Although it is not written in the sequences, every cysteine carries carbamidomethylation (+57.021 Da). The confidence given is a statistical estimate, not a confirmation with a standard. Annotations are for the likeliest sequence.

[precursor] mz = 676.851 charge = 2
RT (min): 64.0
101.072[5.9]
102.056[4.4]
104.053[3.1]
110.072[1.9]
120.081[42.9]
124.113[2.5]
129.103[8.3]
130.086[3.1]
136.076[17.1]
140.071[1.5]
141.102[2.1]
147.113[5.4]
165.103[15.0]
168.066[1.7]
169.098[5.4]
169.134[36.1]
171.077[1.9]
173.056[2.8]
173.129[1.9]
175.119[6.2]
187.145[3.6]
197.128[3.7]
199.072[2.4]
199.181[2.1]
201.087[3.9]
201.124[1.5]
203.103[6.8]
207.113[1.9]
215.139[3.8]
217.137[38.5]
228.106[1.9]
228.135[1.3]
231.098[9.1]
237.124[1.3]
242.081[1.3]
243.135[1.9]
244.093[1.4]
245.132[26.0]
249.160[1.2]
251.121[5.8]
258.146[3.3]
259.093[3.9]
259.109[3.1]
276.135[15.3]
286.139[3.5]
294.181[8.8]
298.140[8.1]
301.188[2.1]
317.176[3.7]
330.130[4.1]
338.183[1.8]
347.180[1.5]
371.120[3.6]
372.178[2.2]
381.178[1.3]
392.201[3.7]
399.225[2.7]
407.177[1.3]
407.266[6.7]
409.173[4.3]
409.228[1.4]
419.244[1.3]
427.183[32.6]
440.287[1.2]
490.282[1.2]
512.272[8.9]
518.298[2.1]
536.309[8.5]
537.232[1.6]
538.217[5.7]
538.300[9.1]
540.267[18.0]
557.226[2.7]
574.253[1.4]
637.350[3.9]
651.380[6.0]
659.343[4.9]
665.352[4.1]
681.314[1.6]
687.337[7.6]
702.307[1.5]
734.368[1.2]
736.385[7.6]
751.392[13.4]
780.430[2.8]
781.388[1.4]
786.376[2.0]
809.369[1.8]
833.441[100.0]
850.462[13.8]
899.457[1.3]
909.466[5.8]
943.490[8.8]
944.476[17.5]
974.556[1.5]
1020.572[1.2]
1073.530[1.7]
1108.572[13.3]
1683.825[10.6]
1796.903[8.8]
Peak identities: y1 +K at 147.113 | y2 +F at 294.181 | y3 +I at 407.266 | y4 +E at 536.309 | y5 +E at 665.352 | y6 +A at 736.385 | y7 +P at 833.441 | y9 +FQ at 1108.572 | b2 +LM at 245.132 | b3 +F at 392.201 | y1-H2O at 129.103 | y1-NH3 at 130.086 | y4-H2O at 518.298 | y8-H2O at 943.490 | y8-NH3 at 944.476 | a2 at 217.137 | int PA-CO at 141.102 | int PA at 169.098 | int AE at 201.087 | int EI-CO at 215.139 | int EE-CO at 231.098 | int EI at 243.135 | int EE at 259.093 | int FQ at 276.135 | int PAE at 298.140 | int AEE at 330.130 | int EEI at 372.178 | int MFQ at 407.177 | int PAEE at 427.183 | int PAEEI at 540.267 | int PAEEIF at 687.337 | imm Q at 101.072 | imm E at 102.056 | imm M at 104.053 | imm F at 120.081
Candidate: LMFQPAEEIFK 0.99
Modifications: none; Molecular formula: C64H97N13O17S; Calculated monoisotopic mass: 1351.6846 Da; Share of listed intensity explained: 61%; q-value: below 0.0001; Measured neutral mass: 1351.687 Da

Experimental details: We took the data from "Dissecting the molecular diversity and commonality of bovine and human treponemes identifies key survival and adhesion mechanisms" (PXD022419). The sample: organism: Treponema phagedenis; material: cell pellet. The proteins underwent trypsin digestion. The experiment used Q Exactive as its mass spectrometer.